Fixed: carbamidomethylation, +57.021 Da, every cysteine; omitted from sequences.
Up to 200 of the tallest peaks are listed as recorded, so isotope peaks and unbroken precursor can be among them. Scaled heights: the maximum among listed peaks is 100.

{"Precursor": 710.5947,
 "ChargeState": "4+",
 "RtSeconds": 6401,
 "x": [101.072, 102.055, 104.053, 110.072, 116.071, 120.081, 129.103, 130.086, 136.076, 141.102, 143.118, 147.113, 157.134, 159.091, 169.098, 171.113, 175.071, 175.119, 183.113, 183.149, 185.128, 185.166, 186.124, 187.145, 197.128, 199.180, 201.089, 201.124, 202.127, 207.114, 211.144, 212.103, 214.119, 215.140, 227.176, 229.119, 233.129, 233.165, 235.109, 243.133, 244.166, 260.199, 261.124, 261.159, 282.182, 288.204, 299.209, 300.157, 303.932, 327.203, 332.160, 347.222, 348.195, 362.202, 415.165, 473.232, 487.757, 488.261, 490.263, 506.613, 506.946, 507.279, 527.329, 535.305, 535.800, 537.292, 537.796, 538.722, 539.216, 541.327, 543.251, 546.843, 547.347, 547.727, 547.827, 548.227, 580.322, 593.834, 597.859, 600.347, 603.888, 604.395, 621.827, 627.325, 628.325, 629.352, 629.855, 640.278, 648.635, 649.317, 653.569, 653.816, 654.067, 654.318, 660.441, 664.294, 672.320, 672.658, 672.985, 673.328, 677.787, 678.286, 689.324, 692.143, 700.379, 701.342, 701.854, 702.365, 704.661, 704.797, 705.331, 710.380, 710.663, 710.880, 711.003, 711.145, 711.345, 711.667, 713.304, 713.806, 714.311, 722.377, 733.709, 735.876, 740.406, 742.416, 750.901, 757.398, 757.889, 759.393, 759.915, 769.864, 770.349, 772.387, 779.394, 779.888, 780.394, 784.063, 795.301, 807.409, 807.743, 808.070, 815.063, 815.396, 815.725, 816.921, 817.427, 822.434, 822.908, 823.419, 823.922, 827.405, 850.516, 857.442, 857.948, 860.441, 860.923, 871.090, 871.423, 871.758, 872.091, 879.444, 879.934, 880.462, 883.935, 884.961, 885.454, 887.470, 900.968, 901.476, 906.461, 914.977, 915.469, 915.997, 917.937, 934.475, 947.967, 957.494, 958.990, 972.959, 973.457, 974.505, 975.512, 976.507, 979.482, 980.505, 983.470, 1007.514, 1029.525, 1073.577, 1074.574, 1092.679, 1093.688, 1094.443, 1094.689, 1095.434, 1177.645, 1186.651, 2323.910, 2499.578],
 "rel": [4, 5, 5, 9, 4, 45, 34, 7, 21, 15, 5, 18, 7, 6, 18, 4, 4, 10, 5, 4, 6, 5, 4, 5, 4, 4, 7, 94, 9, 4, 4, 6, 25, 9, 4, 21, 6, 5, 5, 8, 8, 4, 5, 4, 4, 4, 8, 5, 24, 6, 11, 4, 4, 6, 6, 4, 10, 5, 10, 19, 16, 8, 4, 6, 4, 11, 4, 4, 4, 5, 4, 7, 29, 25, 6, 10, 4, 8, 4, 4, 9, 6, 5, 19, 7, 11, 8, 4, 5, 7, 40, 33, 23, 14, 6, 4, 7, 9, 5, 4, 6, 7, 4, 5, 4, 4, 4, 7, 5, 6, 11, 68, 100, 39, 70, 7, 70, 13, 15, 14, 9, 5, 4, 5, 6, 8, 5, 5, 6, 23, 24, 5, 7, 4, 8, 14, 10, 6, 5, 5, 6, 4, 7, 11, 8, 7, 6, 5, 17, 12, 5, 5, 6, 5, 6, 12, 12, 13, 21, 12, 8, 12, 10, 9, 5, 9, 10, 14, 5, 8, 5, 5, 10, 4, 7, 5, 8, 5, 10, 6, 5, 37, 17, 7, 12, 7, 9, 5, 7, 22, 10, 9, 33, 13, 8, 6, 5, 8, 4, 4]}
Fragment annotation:
* 147.113 = y1
* 362.202 = y3
* 490.263 = y4
* 627.325 = y5
* 740.406 = y6
* 887.470 = y7
* 974.505 = y8
* 487.757 = y8 2+
* 1073.577 = y9
* 537.292 = y9 2+
* 1186.651 = y10
* 593.834 = y10 2+
* 629.352 = y11 2+
* 506.613 = y13 3+
* 816.921 = y14 2+
* 860.441 = y15 2+
* 815.063 = y21 3+
* 871.090 = y23 3+
* 653.569 = y23 4+
* 229.119 = b2
* 129.103 = y1-H2O
* 130.086 = y1-NH3
* 473.232 = y4-NH3
* 702.365 = y12-NH3 2+
* 750.901 = y13-NH3 2+
* 201.124 = a2
* 282.182 = int(LPA)
* 332.160 = int(PYA)
* 348.195 = int(YAI)
* 415.165 = int(PAMD)
* 101.072 = immonium Q
* 104.053 = immonium M
* 110.072 = immonium H
* 120.081 = immonium F
* 136.076 = immonium Y
* 202.127 = a2 isotope
* 488.261 = y8 2+ isotope
* 506.946 = y13 3+ isotope
* 507.279 = y13 3+ 2nd isotope
* 537.796 = y9 2+ isotope
* 628.325 = y5 isotope
* 629.855 = y11 2+ isotope
* 653.816 = y23 4+ isotope
* 654.067 = y23 4+ 2nd isotope
* 654.318 = y23 4+ 3rd isotope
* 815.396 = y21 3+ isotope
* 815.725 = y21 3+ 2nd isotope
* 817.427 = y14 2+ isotope
* 871.423 = y23 3+ isotope
* 871.758 = y23 3+ 2nd isotope
* 872.091 = y23 3+ 3rd isotope
* 975.512 = y8 isotope
* 976.507 = y8 2nd isotope
* 1074.574 = y9 isotope
Suggested sequence: DLPAMDKDSFSDPYAIVSFLHQSQK (prob. 99%)
Modifications: none
Chemical formula: C127H191N31O41S
Bond coverage: 15 of 24
Source protein: Dysferlin (Dysf, Q9ESD7)
Location: 1173-1197
Species: Mus musculus
Precursor neutral mass: 2838.350 Da
Residues whose order the peaks leave open: D1-L2, P3-A4, M5-F10, P13-Y14, S23-Q24

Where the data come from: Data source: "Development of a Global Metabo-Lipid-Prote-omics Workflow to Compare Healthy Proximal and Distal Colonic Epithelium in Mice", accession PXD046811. Organism: Mus musculus. Experimental condition: genotype: wild type; health: healthy. Digest: trypsin. Fragment spectra were generated by HCD and measured on Q Exactive HF-X.